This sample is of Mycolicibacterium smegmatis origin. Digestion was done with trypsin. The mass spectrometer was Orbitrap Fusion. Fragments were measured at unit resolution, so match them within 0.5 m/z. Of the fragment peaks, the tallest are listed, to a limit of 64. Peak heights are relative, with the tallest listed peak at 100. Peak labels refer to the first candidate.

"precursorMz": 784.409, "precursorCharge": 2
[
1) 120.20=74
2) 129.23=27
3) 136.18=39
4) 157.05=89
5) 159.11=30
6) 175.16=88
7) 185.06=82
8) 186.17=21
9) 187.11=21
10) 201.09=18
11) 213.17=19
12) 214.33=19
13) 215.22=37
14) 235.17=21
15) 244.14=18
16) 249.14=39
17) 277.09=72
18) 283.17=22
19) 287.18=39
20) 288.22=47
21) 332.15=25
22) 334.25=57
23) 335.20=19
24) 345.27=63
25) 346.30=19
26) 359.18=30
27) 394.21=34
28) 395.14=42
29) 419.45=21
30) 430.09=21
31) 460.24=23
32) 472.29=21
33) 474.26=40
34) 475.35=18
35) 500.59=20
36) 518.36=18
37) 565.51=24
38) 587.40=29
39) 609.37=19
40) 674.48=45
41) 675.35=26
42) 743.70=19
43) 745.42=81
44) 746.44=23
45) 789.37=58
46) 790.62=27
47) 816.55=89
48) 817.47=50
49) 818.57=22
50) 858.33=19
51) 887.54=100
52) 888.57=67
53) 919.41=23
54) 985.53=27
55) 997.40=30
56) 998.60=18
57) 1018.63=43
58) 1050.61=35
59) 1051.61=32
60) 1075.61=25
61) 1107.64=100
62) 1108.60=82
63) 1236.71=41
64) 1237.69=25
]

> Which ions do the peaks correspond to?
120.20 is immonium F, 136.18 is immonium Y, 157.05 is a2+ or y1-H2O+, 175.16 is y1+, 185.06 is b2+, 288.22 is y2+, 332.15 is b3+, 345.27 is y3+, 474.26 is y4+, 518.36 is b5+, 587.40 is y5+, 674.48 is y6+, 745.42 is y7+, 746.44 is y7+ M+1, 816.55 is y8+, 817.47 is y8+ M+1, 887.54 is y9+, 888.57 is y9+ M+1, 1050.61 is y10+, 1107.64 is y11+, 1108.60 is y11+ M+1, 1236.71 is y12+, 1237.69 is y12+ M+1

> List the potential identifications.
  AIFEGYAAASIEGIR (confidence 0.99)

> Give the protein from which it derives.
Type 1 encapsulin shell protein (MSMEG_5830, A0R4H0), residues 118 to 132.